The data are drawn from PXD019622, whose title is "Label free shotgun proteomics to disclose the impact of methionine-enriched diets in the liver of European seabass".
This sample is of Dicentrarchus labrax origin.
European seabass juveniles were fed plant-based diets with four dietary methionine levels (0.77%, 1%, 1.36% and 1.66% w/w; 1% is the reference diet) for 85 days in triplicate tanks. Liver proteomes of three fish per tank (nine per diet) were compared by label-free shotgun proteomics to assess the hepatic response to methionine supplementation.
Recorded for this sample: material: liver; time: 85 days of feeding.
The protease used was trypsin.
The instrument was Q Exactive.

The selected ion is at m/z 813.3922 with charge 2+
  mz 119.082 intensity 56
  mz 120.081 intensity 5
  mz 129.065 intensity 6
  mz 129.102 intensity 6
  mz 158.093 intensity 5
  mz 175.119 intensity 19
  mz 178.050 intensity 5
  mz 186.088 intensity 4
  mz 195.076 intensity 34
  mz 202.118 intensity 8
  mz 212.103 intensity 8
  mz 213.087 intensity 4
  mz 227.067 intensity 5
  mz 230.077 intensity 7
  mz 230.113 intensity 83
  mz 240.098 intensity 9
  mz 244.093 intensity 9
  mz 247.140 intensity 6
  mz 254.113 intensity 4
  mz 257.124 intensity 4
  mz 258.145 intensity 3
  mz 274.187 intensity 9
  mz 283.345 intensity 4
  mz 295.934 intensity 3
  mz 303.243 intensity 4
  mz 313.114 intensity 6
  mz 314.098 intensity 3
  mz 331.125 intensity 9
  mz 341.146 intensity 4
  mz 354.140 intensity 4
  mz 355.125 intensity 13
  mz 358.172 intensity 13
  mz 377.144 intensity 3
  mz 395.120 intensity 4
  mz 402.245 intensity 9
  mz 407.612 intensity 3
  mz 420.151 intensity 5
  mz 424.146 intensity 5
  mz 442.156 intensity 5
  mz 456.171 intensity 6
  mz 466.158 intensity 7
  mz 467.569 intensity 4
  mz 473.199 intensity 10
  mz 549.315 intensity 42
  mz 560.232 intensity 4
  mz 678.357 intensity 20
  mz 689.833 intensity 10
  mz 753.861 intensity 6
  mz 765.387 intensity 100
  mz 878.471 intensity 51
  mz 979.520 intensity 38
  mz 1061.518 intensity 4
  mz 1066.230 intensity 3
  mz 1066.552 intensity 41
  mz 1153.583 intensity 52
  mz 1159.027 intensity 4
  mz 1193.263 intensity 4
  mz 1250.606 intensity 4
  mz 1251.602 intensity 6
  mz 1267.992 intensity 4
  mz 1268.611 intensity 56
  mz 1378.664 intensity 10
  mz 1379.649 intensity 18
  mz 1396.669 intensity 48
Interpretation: TQQDSSTLSEFQVR (0.99)
Formula: C67H108N20O27; Theoretical neutral mass: 1624.7693 Da; Mass error: +0.3 ppm; Explained intensity: 76%; Backbone bonds with an ion: 12 of 13; Observed mass: 1624.770 Da; Residues whose order the peaks leave open: T1-Q2
Peak identities:
175.119,y1 +R
274.187,y2 +V
402.245,y3 +Q
549.315,y4 +F
678.357,y5 +E
765.387,y6 +S
878.471,y7 +L
979.520,y8 +T
1066.552,y9 +S
1153.583,y10 +S
1268.611,y11 +D
1396.669,y12 +Q
230.113,b2 +TQ
358.172,b3 +Q
473.199,b4 +D
560.232,b5 +S
158.093,y1-NH3
1250.606,y11-H2O
1378.664,y12-H2O
1379.649,y12-NH3
689.833,y12-H2O++
753.861,y13-H2O++
212.103,b2-H2O
213.087,b2-NH3
341.146,b3-NH3
456.171,b4-NH3
202.118,a2
244.093,internal-QD
257.124,internal-QQ
313.114,internal-QDS-H2O
331.125,internal-QDS
120.081,immonium F
1251.602,y11-H2O 13C